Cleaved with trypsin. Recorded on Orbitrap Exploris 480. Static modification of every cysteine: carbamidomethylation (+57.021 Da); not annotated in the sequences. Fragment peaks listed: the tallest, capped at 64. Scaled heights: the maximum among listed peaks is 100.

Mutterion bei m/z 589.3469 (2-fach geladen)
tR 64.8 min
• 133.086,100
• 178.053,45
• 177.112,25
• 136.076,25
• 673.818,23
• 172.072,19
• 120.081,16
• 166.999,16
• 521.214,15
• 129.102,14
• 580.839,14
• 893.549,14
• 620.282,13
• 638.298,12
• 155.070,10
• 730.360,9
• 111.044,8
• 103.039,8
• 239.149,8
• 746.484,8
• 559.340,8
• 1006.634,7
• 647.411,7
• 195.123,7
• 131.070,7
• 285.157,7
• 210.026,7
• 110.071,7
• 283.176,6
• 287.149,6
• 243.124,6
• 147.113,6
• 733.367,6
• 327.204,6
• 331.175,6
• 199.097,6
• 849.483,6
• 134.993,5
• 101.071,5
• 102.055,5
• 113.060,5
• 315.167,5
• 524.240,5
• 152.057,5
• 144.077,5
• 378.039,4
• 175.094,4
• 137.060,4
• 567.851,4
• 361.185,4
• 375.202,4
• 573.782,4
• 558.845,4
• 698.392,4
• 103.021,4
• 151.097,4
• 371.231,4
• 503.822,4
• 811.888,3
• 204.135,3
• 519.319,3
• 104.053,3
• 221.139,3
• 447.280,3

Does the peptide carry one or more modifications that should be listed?
Yes, the peptide bears carbamylation on the N-terminus.

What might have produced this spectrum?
{"[Carbamyl]-QIFVKTLTGK": "90%"}

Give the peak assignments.
147.113 = y1, 204.135 = y2, 519.319 = y5, 647.411 = y6, 746.484 = y7, 893.549 = y8, 447.280 = y8(2+), 1006.634 = y9, 503.822 = y9(2+), 172.072 = b1, 285.157 = b2, 129.102 = y1-18, 144.077 = a1, 580.839 = parent-17(2+), 101.071 = imm. Q, 120.081 = imm. F

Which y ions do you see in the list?
y1, y2, y5, y6, y7, y8 and y9.

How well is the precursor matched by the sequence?
The expected m/z is 589.3506, making the error -6.3 ppm.

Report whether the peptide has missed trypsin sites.
Uncut after K5; total 1.